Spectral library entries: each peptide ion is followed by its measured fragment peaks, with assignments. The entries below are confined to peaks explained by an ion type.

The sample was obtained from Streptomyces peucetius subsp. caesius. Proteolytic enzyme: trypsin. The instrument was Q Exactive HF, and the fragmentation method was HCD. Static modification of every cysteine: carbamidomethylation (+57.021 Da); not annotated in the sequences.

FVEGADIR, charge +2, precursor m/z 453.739
(72.081,28) [imm V]
(86.097,18) [imm L/I]
(102.056,1) [imm E]
(120.081,100) [imm F]
(175.119,10) [y1]
(201.125,4) [int(VE-CO)]
(219.150,69) [a2]
(229.119,3) [int(VE)]
(247.145,12) [b2]
(271.178,3) [y2-NH3]
(288.203,58) [y2]
(373.137,2) [int(EGAD)]
(403.231,3) [y3]
(531.288,15) [y5]
(642.318,5) [y6-H2O]
(660.332,33) [y6]
(759.396,5) [y7]
Confidence in the match: confident, 99%

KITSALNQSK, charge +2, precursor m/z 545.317
(84.081,64) [imm K-NH3]
(86.097,7) [imm L/I]
(101.072,3) [imm Q]
(101.108,8) [a1]
(129.103,100) [y1-H2O]
(130.086,5) [y1-NH3]
(147.113,5) [y1]
(224.175,5) [b2-H2O]
(234.145,8) [y2]
(242.186,6) [b2]
(344.193,3) [y3-H2O]
(362.203,4) [y3]
(476.247,10) [y4]
(536.801,3) [p-NH3++]
(589.332,6) [y5]
(660.364,8) [y6]
(747.396,10) [y7]
(831.427,3) [y8-NH3]
(848.447,35) [y8]
(961.536,12) [y9]
Confidence in the match: confident, 99%

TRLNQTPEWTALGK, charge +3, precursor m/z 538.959
(129.103,89) [y1-H2O]
(130.087,22) [y1-NH3]
(147.113,34) [y1]
(159.092,40) [imm W]
(187.108,100) [y2-NH3]
(204.134,47) [y2]
(241.129,30) [b2-NH3]
(317.220,27) [y3]
(485.279,47) [b4]
(533.285,53) [p-NH3+++]
(613.340,70) [b5]
(675.382,45) [y6]
(804.420,21) [y7]
(901.478,74) [y8]
Confidence in the match: confident, 99%